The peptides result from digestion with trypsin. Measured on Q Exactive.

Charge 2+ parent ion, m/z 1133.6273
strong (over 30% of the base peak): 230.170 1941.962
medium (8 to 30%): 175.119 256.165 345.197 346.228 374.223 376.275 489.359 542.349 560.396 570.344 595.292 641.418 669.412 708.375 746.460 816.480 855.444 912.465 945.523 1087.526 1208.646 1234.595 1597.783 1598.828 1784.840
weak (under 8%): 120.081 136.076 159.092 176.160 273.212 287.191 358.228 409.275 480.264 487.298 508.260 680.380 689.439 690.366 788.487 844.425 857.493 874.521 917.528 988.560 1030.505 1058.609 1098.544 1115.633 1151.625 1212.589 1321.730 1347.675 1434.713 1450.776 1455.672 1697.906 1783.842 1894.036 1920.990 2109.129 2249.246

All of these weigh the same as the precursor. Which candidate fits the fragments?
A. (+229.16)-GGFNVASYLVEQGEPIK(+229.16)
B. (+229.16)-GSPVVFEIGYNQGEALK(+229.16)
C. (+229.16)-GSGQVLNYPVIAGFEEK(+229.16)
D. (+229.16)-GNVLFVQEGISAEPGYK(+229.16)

B

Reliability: near certain
Fragment ions: 376.275 is y1, 489.359 is y2, 560.396 is y3, 689.439 is y4, 746.460 is y5, 874.521 is y6, 988.560 is y7, 1151.625 is y8, 1208.646 is y9, 1321.730 is y10, 1450.776 is y11, 287.191 is b1, 374.223 is b2, 570.344 is b4, 669.412 is b5, 816.480 is b6, 945.523 is b7, 1058.609 is b8, 1115.633 is b9, 857.493 is y6-NH3, 346.228 is a2, 542.349 is a4, 641.418 is a5, 788.487 is a6, 917.528 is a7, 120.081 is imm F, 136.076 is imm Y, 230.170 is whole tag